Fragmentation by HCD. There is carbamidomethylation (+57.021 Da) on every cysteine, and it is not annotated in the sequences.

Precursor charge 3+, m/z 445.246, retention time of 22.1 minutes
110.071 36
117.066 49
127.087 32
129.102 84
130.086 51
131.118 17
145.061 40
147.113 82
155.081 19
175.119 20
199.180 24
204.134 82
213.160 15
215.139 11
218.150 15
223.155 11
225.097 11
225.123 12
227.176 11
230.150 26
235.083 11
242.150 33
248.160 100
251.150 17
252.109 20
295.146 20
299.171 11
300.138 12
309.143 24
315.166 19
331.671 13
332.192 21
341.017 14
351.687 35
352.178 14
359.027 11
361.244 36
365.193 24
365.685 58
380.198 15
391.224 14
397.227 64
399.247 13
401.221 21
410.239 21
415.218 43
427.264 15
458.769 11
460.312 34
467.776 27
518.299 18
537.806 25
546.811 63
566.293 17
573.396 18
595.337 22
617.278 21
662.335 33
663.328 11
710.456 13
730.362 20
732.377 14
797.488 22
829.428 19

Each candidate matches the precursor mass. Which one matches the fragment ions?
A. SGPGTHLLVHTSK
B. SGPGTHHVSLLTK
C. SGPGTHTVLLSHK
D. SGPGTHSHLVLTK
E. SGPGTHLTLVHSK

Pick D, SGPGTHSHLVLTK. Counting the matched b and y ions gives 8 for A, 10 for B, 8 for C, 13 for D and 8 for E.

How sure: confident
Peak labels:
ion	m/z
y2	248.16
y1-H2O	129.10
y1	147.11
y11+++	397.23
y10++	546.81
y1-NH3	130.09
a2	117.07
b2	145.06
H immonium	110.07
y3	361.24
y4	460.31
y8++	467.78
y2-H2O	230.15
y10-H2O++	537.81
y7	797.49
y11++	595.34
internal PGTHSH	617.28
y5	573.40
y9++	518.30
y7++	399.25
y6	710.46
y8-H2O++	458.77